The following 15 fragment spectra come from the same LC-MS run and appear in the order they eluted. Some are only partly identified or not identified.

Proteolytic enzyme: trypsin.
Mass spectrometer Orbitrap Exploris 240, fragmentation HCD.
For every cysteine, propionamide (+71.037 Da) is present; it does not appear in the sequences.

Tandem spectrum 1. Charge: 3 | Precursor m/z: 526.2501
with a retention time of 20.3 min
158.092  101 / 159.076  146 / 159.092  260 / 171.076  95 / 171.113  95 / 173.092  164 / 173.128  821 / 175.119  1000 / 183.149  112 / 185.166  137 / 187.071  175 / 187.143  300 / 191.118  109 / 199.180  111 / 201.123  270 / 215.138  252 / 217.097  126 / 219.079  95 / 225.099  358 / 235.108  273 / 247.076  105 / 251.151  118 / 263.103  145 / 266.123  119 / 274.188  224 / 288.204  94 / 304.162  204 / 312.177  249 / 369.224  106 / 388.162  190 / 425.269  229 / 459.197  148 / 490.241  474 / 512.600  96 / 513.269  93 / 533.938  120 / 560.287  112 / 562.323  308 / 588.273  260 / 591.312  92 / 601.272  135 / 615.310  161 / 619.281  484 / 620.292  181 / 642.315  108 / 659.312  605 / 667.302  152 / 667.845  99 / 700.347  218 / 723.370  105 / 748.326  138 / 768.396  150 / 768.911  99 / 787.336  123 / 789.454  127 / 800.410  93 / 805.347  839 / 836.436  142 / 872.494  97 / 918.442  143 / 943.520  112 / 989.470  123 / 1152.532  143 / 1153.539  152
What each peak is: y1-NH3 at 158.092 | internal GE-CO at 159.076 | immonium W at 159.092 | internal IG at 171.113 | a2 at 173.128 | y1 at 175.119 | internal GE at 187.071 | b2 at 201.123 | internal SH at 225.099 | internal YA at 235.108 | y2 at 304.162 | internal SHY at 388.162 | internal SHYA at 459.197 | y3 at 490.241 | b5 at 588.273 | y4-H2O at 601.272 | y4 at 619.281 | b6 at 659.312 | y5 at 748.326 | y6-H2O at 787.336 | y6 at 805.347 | y7 at 918.442 | y8 at 989.470 | y9 at 1152.532 | y9 iso1 at 1153.539
Top candidate: TVSHYAIGEEWER (prob. 99%)
Calculated mass: 1575.7318 Da

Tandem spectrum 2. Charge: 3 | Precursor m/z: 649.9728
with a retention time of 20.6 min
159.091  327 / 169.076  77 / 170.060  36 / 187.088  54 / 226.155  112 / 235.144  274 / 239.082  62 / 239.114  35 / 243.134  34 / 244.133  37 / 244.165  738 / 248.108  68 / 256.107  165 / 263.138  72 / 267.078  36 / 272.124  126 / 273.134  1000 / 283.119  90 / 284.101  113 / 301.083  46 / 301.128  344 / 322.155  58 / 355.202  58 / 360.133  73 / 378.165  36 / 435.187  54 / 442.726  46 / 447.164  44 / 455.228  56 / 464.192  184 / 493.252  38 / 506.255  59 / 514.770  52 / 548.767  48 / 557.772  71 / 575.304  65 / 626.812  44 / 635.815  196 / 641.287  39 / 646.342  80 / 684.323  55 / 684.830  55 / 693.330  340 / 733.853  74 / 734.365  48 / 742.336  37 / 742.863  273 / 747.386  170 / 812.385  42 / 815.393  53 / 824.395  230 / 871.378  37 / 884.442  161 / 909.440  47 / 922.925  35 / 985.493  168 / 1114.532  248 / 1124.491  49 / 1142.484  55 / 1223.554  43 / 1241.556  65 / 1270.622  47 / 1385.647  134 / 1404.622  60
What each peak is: immonium W at 159.091 | y2-H2O at 226.155 | internal YV-CO at 235.144 | internal TH at 239.114 | y2 at 244.165 | internal YV at 263.138 | internal VDG at 272.124 | a2 at 273.134 | b2-H2O at 283.119 | b2-NH3 at 284.101 | b2 at 301.128 | internal YVD at 378.165 | internal YVDG at 435.187 | y8++ at 442.726 | b3-NH3 at 447.164 | b3 at 464.192 | y9++ at 493.252 | y10-H2O++ at 548.767 | y10++ at 557.772 | y5 at 575.304 | y12-H2O++ at 626.812 | y12++ at 635.815 | y6 at 646.342 | y13-H2O++ at 684.323 | y13-H2O++ iso1 at 684.830 | y13++ at 693.330 | y14-H2O++ at 733.853 | y14++ at 742.863 | y7 at 747.386 | y15-H2O++ at 815.393 | y15++ at 824.395 | y8 at 884.442 | y9 at 985.493 | y10 at 1114.532 | y12 at 1270.622 | y13 at 1385.647
Top candidate: NWYVDGVETHTATTEPK (prob. 99%)
Calculated mass: 1946.9010 Da

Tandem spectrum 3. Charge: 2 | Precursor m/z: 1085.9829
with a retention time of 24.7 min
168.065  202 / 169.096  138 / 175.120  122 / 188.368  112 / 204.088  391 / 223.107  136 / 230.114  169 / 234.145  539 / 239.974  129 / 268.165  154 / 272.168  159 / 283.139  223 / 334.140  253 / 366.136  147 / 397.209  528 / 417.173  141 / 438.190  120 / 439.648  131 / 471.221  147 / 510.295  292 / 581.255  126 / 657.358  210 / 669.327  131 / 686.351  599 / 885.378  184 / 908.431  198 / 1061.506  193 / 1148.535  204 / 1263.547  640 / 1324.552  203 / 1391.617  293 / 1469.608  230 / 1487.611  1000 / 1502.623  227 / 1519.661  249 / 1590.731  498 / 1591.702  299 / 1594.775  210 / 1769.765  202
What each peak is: a2 at 223.107 | internal TQ at 230.114 | y2 at 234.145 | b3-H2O at 334.140 | y3 at 397.209 | y4 at 510.295 | b5 at 581.255 | y5 at 657.358 | y9 at 1061.506 | y10 at 1148.535 | y11 at 1263.547 | y12 at 1391.617 | y13-NH3 at 1502.623 | y13 at 1519.661 | y14 at 1590.731
Top candidate: YSTTQAQQDSD(-h2o)GSYFLYSK (prob. 60%); else YSTTQAQQDSDGS(-h2o)YFLYSK (prob. 20%)
The fragments leave the site open.

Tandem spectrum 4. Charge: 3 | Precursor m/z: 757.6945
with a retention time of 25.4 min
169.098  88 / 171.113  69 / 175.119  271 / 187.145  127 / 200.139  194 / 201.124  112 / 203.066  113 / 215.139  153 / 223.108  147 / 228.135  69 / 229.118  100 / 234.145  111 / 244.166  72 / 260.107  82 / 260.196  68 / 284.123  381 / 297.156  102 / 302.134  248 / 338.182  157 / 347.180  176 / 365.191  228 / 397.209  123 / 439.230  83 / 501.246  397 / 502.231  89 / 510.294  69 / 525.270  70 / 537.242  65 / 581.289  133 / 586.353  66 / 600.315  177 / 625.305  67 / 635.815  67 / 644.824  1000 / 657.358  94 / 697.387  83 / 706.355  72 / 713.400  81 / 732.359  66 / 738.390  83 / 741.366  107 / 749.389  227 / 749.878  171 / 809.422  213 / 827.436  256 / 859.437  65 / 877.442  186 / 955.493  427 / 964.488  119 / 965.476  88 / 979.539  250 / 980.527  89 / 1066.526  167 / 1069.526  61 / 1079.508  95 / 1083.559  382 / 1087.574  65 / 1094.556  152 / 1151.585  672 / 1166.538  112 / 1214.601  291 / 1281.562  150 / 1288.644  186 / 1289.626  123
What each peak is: y2 at 234.145 | y3 at 397.209 | b8++ at 439.230 | y4 at 510.294 | b5 at 581.289 | y5 at 657.358 | b7-NH3 at 732.359 | b7 at 749.389 | b8-H2O at 859.437 | b8 at 877.442 | y8 at 964.488 | y9 at 1079.508 | y10 at 1166.538 | y11 at 1281.562
Top candidate: KYSTTPAQLDSDGSYFLYSK (prob. 99%)
Calculated mass: 2270.0743 Da

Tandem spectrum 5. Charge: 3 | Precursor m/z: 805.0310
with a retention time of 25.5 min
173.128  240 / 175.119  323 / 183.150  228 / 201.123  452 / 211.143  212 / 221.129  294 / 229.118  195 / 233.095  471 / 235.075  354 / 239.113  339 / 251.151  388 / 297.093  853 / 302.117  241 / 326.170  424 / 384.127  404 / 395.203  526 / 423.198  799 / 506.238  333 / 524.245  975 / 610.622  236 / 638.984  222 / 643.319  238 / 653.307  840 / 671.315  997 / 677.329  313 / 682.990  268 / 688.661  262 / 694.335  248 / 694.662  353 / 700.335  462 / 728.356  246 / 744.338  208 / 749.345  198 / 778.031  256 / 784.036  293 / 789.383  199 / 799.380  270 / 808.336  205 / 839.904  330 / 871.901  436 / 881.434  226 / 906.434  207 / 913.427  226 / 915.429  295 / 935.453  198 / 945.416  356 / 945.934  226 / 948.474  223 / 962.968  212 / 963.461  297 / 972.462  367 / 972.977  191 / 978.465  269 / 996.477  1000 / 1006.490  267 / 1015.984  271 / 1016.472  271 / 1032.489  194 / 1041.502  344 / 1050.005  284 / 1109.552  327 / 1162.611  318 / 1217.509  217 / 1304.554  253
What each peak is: internal LS-CO at 173.128 | internal PL-CO at 183.150 | internal LS at 201.123 | internal PL at 211.143 | internal DI at 229.118 | y2-CH4SO at 233.095 | internal SM(ox) at 235.075 | internal HT at 239.113 | internal IH at 251.151 | y2 at 297.093 | internal PLD at 326.170 | y3 at 384.127 | a4 at 395.203 | b4 at 423.198 | b5-H2O at 506.238 | b5 at 524.245 | a6 at 643.319 | b6-H2O at 653.307 | b6 at 671.315 | y7-CH4SO at 744.338 | y7 at 808.336 | b16++ at 871.901 | b17-H2O++ at 906.434 | y17-CH4SO++ at 913.427 | b17++ at 915.429 | y17++ at 945.416 | b18-H2O++ at 962.968 | b18-NH3++ at 963.461 | b9-H2O at 978.465 | b9 at 996.477 | b19-H2O++ at 1006.490 | b20-H2O++ at 1050.005 | b10 at 1109.552 | y11 at 1217.509 | y12 at 1304.554
Top candidate: GDIHTFPLDLSNSAHHSLSSM(ox)M (prob. 50%); else GDIHTFPLDLSNSAHHSLSSMM(ox) (prob. 45%)
The fragments leave the site open.

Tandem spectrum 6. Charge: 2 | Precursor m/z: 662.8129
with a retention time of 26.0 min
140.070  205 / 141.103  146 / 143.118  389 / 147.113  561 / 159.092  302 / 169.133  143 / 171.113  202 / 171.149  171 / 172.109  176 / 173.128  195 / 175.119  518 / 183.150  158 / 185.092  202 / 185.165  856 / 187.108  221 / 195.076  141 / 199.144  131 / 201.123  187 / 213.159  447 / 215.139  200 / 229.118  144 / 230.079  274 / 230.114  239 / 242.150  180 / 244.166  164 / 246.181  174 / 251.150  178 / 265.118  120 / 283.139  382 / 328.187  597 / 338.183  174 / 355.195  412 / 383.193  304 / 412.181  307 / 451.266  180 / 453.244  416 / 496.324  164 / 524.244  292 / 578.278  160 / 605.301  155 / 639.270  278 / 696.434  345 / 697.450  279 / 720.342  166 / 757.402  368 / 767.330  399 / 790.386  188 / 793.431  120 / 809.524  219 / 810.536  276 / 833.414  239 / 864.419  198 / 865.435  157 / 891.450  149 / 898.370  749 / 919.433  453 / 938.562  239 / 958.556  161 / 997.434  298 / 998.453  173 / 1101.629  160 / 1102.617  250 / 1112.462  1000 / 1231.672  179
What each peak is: y1 at 175.119 | a2 at 185.165 | b2 at 213.159 | b3 at 328.187 | y4 at 524.244 | y5 at 639.270 | y6 at 767.330 | y7 at 898.370 | y8 at 997.434 | y9 at 1112.462
Top candidate: VLDVMQDSFDR (prob. 99%)
Calculated mass: 1323.6129 Da

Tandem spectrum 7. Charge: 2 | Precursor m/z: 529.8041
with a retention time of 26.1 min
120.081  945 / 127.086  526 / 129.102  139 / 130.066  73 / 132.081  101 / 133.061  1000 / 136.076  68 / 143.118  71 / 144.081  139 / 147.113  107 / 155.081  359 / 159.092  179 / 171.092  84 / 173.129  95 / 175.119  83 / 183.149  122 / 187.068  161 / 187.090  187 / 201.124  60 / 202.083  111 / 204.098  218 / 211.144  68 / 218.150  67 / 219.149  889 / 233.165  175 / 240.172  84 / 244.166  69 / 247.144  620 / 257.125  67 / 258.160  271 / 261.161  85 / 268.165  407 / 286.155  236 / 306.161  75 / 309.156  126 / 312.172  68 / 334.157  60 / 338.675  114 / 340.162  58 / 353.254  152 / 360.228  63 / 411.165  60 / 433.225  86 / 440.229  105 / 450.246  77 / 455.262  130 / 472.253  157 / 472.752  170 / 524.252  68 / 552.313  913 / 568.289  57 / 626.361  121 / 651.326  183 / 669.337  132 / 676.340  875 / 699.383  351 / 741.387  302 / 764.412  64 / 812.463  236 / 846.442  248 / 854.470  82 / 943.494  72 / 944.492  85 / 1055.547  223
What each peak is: immonium F at 120.081 | y1-H2O at 129.102 | y1 at 147.113 | a2 at 219.149 | y2 at 244.166 | b2 at 247.144 | internal PPN at 309.156 | b3 at 360.228 | y4 at 455.262 | y5 at 552.313 | y6 at 699.383 | y7 at 812.463
Top candidate: VFIFPPNPK (prob. 99%)
Calculated mass: 1057.5961 Da

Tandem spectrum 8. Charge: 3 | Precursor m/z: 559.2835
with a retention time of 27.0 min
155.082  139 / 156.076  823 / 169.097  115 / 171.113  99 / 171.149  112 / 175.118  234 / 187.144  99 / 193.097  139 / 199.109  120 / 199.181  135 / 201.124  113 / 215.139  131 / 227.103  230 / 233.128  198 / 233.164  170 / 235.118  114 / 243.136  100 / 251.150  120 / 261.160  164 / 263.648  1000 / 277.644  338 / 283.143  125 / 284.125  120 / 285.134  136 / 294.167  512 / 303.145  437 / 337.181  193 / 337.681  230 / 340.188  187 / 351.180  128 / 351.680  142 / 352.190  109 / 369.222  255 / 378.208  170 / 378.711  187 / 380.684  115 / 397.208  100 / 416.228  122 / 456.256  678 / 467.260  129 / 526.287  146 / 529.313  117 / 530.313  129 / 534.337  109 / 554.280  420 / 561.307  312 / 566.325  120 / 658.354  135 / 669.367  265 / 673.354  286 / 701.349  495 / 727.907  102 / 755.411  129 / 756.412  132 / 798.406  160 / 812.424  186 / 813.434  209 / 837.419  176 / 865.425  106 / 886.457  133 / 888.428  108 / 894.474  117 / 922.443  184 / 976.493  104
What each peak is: y1 at 156.076 | b4++ at 277.644 | internal GPE at 284.125 | y2-H2O at 285.134 | b2 at 294.167 | y2 at 303.145 | internal PEL at 340.188 | b5++ at 351.180 | y6++ at 378.208 | internal GPEL at 397.208 | y3 at 416.228 | a4 at 526.287 | y4 at 529.313 | b4 at 554.280 | y5 at 658.354 | a5 at 673.354 | b5 at 701.349 | y6 at 755.411 | y7 at 812.424
Top candidate: RHPYFYGPELLFH (prob. 99%)
Calculated mass: 1674.8307 Da

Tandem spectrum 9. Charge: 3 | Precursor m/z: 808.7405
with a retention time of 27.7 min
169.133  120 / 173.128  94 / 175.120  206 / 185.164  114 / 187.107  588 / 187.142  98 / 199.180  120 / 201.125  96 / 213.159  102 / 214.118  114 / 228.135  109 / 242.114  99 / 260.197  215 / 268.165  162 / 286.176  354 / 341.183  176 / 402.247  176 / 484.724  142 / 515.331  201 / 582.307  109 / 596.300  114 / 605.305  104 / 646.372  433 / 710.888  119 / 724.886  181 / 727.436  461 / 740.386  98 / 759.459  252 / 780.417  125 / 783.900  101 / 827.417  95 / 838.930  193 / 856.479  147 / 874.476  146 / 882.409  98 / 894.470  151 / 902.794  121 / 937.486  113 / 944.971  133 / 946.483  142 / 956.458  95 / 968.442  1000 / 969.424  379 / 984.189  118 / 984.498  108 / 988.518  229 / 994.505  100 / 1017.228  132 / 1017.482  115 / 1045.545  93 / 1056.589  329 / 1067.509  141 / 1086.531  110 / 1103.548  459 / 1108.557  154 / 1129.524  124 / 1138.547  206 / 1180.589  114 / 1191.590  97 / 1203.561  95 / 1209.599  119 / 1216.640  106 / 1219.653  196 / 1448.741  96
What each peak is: b2 at 187.107 | b3-H2O at 268.165 | b3 at 286.176 | y9++ at 484.724 | y15++ at 783.900 | y16++ at 827.417 | y18++ at 956.458 | y9 at 968.442 | y10 at 1067.509 | y11 at 1138.547
Top candidate: VSVNLEESPAFLAVPGEKEQGSH (prob. 90%)
Calculated mass: 2423.1969 Da

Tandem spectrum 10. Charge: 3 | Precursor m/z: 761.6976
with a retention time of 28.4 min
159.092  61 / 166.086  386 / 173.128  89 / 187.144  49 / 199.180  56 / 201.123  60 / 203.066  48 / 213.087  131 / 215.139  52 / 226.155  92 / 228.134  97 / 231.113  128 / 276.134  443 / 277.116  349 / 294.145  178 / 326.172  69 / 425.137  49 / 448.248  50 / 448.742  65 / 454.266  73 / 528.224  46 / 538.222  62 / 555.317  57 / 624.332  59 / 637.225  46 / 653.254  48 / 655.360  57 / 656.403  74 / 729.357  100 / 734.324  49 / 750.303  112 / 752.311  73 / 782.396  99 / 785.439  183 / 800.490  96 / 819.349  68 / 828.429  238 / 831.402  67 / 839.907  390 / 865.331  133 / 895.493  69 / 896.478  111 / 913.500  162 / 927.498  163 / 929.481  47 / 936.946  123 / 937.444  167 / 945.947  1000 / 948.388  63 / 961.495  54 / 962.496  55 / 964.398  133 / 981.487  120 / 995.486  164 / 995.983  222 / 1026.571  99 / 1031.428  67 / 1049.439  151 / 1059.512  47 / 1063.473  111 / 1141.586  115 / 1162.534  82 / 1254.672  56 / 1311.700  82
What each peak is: y1 at 166.086 | internal VT-CO at 173.128 | internal VT at 201.123 | internal DP at 213.087 | b2 at 226.155 | internal VQ at 228.134 | y2-H2O at 276.134 | y2-NH3 at 277.116 | y2 at 294.145 | internal PEV at 326.172 | b4 at 454.266 | b5 at 555.317 | b6 at 729.357 | b14++ at 782.396 | b7 at 828.429 | b15-NH3++ at 831.402 | b15++ at 839.907 | b8 at 927.498 | b17-H2O++ at 936.946 | b17-H2O++ iso1 at 937.444 | b17++ at 945.947 | b18++ at 995.486 | b18++ iso1 at 995.983 | b9 at 1026.571 | b19++ at 1059.512 | b10 at 1141.586 | b11 at 1254.672 | b12 at 1311.700
Top candidate: KPEVTCVVVDLGHDDPDVQF (prob. 90%)
Calculated mass: 2282.0889 Da

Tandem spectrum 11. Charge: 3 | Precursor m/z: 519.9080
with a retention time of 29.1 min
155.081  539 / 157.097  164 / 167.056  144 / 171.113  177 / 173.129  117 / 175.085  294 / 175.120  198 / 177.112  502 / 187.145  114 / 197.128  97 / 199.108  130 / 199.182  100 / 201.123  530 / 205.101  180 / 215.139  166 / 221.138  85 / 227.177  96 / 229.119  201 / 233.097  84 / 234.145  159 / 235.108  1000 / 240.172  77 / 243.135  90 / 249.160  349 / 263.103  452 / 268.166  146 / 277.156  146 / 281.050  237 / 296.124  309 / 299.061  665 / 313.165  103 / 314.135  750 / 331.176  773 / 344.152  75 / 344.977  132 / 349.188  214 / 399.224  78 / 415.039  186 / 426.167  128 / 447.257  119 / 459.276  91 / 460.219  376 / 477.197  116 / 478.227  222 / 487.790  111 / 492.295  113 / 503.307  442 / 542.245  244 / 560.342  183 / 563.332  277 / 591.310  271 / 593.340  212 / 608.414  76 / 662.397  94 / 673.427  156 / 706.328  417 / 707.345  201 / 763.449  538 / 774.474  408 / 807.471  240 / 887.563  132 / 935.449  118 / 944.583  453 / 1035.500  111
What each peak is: a2 at 235.108 | b2 at 263.103 | internal PTD-H2O at 296.124 | internal PTD at 314.135 | y2-H2O at 331.176 | y2 at 349.188 | b3 at 426.167 | y3-H2O at 460.219 | internal YPTD at 477.197 | y3 at 478.227 | internal PTDID at 542.245 | y4 at 591.310 | y8 at 1035.500
Top candidate: DFYPTDIDIEW(ox)K (prob. 75%)

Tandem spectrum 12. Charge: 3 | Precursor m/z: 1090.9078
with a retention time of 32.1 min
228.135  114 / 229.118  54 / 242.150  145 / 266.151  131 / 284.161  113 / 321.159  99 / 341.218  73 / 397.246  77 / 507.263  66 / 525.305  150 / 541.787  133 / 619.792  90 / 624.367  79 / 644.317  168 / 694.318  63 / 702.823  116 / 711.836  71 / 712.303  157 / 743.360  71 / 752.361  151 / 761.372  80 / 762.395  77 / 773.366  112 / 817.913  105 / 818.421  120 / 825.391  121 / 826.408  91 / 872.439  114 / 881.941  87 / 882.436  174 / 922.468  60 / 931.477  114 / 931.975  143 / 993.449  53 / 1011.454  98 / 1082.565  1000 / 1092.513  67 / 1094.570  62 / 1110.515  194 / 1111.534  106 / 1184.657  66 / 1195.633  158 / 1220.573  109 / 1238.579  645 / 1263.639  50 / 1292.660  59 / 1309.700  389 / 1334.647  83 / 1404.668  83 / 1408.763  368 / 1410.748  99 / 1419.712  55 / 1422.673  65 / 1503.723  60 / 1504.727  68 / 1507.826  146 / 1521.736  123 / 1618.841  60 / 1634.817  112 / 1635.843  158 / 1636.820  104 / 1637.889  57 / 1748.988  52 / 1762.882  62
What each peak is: internal VQ at 228.135 | internal EV at 229.118 | internal LQ at 242.150 | internal PSV-H2O at 266.151 | internal PSV at 284.161 | y2 at 321.159 | internal VLQ at 341.218 | internal PSVL at 397.246 | y4 at 507.263 | internal PSVLQ at 525.305 | y9++ at 541.787 | b11++ at 619.792 | y5 at 644.317 | b13-H2O++ at 702.823 | b13++ at 711.836 | b6 at 712.303 | b14-H2O++ at 752.361 | b14++ at 761.372 | y6 at 773.366 | b15++ at 817.913 | b15++ iso1 at 818.421 | b7 at 825.391 | y7 at 872.439 | b16++ at 881.941 | b16++ iso1 at 882.436 | b17-H2O++ at 922.468 | b17++ at 931.477 | b17++ iso1 at 931.975 | b9-H2O at 993.449 | b9 at 1011.454 | y9 at 1082.565 | b10-H2O at 1092.513 | b20++ at 1094.570 | b10 at 1110.515 | b11-H2O at 1220.573 | b11 at 1238.579 | y11-NH3 at 1292.660 | y11 at 1309.700 | b13-H2O at 1404.668 | y12 at 1408.763 | b13 at 1422.673 | b14-H2O at 1503.723 | b14-NH3 at 1504.727 | y13 at 1507.826 | b14 at 1521.736 | y14-NH3 at 1618.841 | b15 at 1634.817 | y15 at 1748.988 | b16 at 1762.882
Top candidate: ETWTGHIGEVQPSVLQVVNLPIVEHSVCK via the M+1 peak (prob. 99%)
Calculated mass: 3268.6914 Da

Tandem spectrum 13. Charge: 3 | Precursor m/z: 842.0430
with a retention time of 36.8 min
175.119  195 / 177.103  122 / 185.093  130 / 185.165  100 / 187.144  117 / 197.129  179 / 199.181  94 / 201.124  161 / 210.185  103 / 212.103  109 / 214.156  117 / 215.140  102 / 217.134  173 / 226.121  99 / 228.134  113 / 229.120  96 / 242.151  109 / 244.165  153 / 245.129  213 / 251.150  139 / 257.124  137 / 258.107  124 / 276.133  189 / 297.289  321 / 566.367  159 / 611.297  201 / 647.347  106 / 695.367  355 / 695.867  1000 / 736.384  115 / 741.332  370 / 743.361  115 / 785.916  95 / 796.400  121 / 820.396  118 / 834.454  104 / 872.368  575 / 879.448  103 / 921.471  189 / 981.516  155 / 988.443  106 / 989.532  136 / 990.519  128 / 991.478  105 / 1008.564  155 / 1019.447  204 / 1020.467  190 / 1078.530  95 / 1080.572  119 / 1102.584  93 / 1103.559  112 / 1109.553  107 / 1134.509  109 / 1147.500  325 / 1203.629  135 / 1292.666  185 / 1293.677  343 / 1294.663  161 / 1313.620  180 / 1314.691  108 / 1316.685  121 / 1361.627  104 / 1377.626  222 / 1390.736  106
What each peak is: b2 at 251.150 | y2-H2O at 257.124 | y2-NH3 at 258.107 | y5 at 611.297 | b6 at 741.332 | b7 at 872.368 | b8 at 1019.447 | b9 at 1147.500 | y11-CH4SO at 1313.620 | y11 at 1377.626
Top candidate: HLNFNDMFQPFFDM(ox)IHQAQQ (prob. 80%); else HLNFNDMFQP(ox)FFDMIHQAQQ (prob. 5%)
The fragments leave the site open.

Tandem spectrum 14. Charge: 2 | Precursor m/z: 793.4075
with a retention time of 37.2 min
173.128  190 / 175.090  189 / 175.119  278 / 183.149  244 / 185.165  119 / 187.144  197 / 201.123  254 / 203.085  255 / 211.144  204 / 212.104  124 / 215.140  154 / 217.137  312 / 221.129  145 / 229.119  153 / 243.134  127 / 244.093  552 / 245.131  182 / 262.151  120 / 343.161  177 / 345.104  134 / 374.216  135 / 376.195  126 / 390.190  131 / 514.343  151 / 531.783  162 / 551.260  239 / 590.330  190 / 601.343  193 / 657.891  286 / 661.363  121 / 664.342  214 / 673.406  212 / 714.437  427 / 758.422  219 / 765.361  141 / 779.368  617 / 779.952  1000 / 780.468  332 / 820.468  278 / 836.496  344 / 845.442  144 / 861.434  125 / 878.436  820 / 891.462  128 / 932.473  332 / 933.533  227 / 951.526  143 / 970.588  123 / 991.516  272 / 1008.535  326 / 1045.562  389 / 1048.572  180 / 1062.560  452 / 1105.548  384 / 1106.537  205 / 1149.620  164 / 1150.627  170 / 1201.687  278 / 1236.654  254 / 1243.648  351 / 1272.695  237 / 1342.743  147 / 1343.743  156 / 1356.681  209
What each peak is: a2 at 175.090 | y1 at 175.119 | b2 at 203.085 | y3 at 374.216 | y6 at 673.406 | y7 at 820.468 | y8 at 933.533 | y9 at 1048.572 | y10 at 1149.620 | y10 iso1 at 1150.627 | y11 at 1236.654
Top candidate: MAFSTDLFSLVAQR (prob. 90%)
Calculated mass: 1584.7970 Da

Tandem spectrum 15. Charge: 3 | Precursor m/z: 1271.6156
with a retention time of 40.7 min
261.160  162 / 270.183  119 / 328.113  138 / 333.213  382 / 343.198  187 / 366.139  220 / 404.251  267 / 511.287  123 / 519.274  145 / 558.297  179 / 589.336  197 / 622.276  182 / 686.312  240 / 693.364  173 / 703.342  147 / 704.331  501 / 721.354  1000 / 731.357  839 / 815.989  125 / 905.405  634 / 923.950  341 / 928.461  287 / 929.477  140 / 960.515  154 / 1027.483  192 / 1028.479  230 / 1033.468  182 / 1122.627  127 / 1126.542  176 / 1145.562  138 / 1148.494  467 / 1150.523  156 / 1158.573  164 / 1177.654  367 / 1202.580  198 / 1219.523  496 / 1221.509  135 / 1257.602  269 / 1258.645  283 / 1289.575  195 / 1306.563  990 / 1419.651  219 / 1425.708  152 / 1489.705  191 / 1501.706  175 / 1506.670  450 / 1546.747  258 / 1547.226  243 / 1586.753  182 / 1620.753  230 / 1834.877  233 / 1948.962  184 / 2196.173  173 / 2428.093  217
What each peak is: internal PDD at 328.113 | y3 at 333.213 | b4 at 343.198 | y4 at 404.251 | y5 at 519.274 | b6 at 558.297 | b7-H2O at 703.342 | b7-NH3 at 704.331 | b7 at 721.354 | y7 at 731.357 | y8 at 905.405 | y9 at 1033.468 | y10 at 1148.494 | b12 at 1202.580 | y11 at 1219.523 | y12 at 1306.563 | y13 at 1419.651 | b15 at 1501.706 | y14 at 1506.670 | y17 at 1834.877
Top candidate: SGVVTNYPPSEAEGLYTVISQLSLSADQCPDDASVK via the M+1 peak (prob. 90%)
Calculated mass: 3810.8146 Da